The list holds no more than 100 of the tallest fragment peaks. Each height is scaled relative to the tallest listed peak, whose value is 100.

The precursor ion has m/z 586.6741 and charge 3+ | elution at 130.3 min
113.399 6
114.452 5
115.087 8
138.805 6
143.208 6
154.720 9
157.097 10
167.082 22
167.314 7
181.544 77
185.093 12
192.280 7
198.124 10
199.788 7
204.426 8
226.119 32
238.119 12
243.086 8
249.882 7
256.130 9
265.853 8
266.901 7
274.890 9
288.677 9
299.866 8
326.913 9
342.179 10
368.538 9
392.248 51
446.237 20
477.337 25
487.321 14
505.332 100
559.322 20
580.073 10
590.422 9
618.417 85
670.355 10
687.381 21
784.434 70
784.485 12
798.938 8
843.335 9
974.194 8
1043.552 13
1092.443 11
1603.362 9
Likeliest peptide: [+304.2071]-SLIPSATPQLSPSR
Chance of being right: 0.99
Modifications: a TMTpro tag on the N-terminus; Calculated monoisotopic mass: 1757.0008 Da; Error: -0.2 ppm; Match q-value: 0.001; From protein: Proline rich 36 (Prr36, E9PV26); Measured neutral mass: 1757.000 Da
Peak labels: 157.10 = internal PS-CO, 167.08 = internal PS-H2O, 185.09 = internal PS, 198.12 = internal PQ-CO, 226.12 = internal PQ, 238.12 = internal PSA-H2O, 256.13 = internal PSA, 342.18 = y3-NH3, 392.25 = b1, 446.24 = y4, 477.34 = a2, 487.32 = b2-H2O, 505.33 = b2, 559.32 = y5, 590.42 = a3, 618.42 = b3, 670.36 = y6-NH3, 687.38 = y6, 784.43 = y7, 784.49 = b5-H2O, 1043.55 = y10

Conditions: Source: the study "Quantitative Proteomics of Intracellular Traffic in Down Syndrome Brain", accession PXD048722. The analysed material came from Mus musculus. Recorded for this sample: strain: Ts65Dn x B6C3F1 offspring; material: cerebral cortex synaptic fraction; extract: Triton-insoluble synaptic fraction. Peptides were generated by digestion with trypsin. Mass spectrometer used: Orbitrap Fusion.